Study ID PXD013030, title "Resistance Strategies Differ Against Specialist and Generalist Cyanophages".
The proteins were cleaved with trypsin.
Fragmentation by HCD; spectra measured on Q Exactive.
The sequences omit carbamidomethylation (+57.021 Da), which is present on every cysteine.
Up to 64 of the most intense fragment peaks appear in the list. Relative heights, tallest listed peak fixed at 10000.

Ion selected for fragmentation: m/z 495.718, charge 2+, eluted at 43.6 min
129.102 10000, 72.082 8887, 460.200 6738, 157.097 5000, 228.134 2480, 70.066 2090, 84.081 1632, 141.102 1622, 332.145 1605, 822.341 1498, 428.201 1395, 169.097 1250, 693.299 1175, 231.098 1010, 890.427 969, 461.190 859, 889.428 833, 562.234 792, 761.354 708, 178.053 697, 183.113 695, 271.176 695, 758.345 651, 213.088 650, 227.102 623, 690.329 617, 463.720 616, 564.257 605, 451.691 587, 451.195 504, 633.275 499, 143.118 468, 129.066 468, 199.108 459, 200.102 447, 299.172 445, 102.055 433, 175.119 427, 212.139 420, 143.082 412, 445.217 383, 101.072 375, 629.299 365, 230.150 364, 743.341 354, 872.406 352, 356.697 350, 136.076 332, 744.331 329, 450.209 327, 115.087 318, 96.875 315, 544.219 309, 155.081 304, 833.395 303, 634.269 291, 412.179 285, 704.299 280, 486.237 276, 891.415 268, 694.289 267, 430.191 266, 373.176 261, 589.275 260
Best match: APEENM(ox)QR [secure]
Mods: oxidation on M6
Intensity explained: 30%
Bonds covered: 6 of 7
Precursor neutral mass: 989.421 Da
Stretches of unproven order: M6-Q7
Ion assignments:
129.102 10000 ?, 72.082 8887 ?, 460.200 6738 y7^2, 157.097 5000 ?, 228.134 2480 ?, 70.066 2090 imm. P, 84.081 1632 ?, 141.102 1622 a2, 332.145 1605 ?, 822.341 1498 y6, 428.201 1395 y7-CH4SO^2, 169.097 1250 b2, 693.299 1175 y5, 231.098 1010 ?, 890.427 969 ?, 461.190 859 ?, 889.428 833 ?, 562.234 792 ?, 761.354 708 ?, 178.053 697 ?, 183.113 695 ?, 271.176 695 ?, 758.345 651 y6-CH4SO, 213.088 650 ?, 227.102 623 ?, 690.329 617 ?, 463.720 616 p-CH4SO^2, 564.257 605 y4, 451.691 587 y7-NH3^2, 451.195 504 y7-H2O^2, 633.275 499 ?, 143.118 468 ?, 129.066 468 ?, 199.108 459 ?, 200.102 447 ?, 299.172 445 ?, 102.055 433 imm. E, 175.119 427 y1, 212.139 420 ?, 143.082 412 ?, 445.217 383 ?, 101.072 375 imm. Q, 629.299 365 y5-CH4SO, 230.150 364 ?, 743.341 354 ?, 872.406 352 ?, 356.697 350 ?, 136.076 332 ?, 744.331 329 ?, 450.209 327 y3, 115.087 318 ?, 96.875 315 ?, 544.219 309 ?, 155.081 304 ?, 833.395 303 ?, 634.269 291 ?, 412.179 285 ?, 704.299 280 ?, 486.237 276 ?, 891.415 268 ?, 694.289 267 ?, 430.191 266 ?, 373.176 261 ?, 589.275 260 ?